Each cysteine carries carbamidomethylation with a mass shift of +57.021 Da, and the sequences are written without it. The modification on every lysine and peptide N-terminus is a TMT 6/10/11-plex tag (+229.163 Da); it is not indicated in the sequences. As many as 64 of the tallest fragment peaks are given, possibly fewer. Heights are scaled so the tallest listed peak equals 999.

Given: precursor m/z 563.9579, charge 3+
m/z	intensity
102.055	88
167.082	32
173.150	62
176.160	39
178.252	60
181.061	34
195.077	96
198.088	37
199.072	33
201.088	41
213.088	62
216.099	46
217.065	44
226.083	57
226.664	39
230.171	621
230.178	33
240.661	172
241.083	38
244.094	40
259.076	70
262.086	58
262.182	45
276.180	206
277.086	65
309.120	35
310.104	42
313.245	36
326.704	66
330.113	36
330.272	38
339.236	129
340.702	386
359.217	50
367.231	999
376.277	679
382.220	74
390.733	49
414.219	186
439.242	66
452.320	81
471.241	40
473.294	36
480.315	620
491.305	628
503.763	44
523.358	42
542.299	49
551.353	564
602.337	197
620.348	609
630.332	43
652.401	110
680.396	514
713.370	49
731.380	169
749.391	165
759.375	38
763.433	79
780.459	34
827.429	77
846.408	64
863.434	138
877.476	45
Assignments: y1 376.277 | y2 491.305 | y3 620.348 | y4 749.391 | y5 863.434 | b1 367.231 | b2 480.315 | b2(2+) 240.661 | b3 551.353 | b3(2+) 276.180 | b4 680.396 | b4(2+) 340.702 | b5 827.429 | b5(2+) 414.219 | b6(2+) 471.241 | y2-H2O 473.294 | y3-H2O 602.337 | y4-H2O 731.380 | y5-NH3 846.408 | b5-CH4SO 763.433 | b6-CH4SO 877.476 | a1 339.236 | a2 452.320 | a3 523.358 | a4 652.401 | int(AE) 201.088 | int(NE-CO) 216.099 | int(NE-H2O) 226.083 | int(NE) 244.094 | int(EM(ox)-H2O) 259.076 | int(M(ox)N) 262.086 | int(EM(ox)) 277.086 | Imm-E 102.055 | intact tag 230.171
Peptide candidates:
1. HLAEM(ox)NEEDK 99%
Intensity explained: 85%
Protein: Prephenate dehydratase (pheA, B8G013)
Protein positions: 190-199
Taxon: Desulfitobacterium hafniense
Specificity: one end was not made by the enzyme
Order taken from the database: none

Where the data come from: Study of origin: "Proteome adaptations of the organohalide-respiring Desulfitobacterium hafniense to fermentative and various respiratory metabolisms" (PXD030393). In terms of species, the sample is from Desulfitobacterium hafniense DCB-2. Peptides were generated by digestion with trypsin. MS instrument: Orbitrap Fusion Lumos | fragmentation: HCD.